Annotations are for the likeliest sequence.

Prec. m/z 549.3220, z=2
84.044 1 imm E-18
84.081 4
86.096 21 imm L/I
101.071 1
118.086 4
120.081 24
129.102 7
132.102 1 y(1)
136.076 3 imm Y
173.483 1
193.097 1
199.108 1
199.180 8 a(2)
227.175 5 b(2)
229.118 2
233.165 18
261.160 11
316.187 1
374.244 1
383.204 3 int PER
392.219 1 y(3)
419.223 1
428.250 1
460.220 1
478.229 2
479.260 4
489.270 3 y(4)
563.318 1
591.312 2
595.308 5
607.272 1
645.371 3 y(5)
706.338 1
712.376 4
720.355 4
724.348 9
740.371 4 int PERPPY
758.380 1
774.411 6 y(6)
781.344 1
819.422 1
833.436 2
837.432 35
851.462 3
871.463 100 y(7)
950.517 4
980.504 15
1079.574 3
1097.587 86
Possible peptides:
1. LLPERPPYL (prob. 99%)
Elemental formula: C53H84N12O13
Calculated monoisotopic mass: 1096.6281 Da
Matched intensity: 37%
Protein: ERBB receptor feedback inhibitor 1 (ERRFI1, Q9UJM3)
Observed mass: 1096.629 Da
Order not fixed by the main ion series: P7-Y8
Further peaks fit a co-eluting peptide: FLLEKGYEV (2+), giving y(1) 118.086, b(2) 261.160, b(3) 374.244, y(5) 595.308, y(6) 724.348, y(7) 837.432, b(7) 851.462, y(8) 950.517, b(8) 980.504

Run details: The sample was prepared from Homo sapiens. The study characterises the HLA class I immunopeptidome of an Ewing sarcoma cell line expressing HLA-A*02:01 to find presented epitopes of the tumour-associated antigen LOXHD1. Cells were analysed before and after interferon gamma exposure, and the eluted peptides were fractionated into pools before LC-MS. Recorded for this sample: run type: fraction series; strain: SK-N-MC expressing HLA-A*02:01; material: cells; health: Ewing sarcoma; treatment: untreated; extract: HLA class I peptides (bb7.2 immunoprecipitation); fraction: 4. A protease was not used on the sample before the peptides were measured. Instrument: Orbitrap Fusion.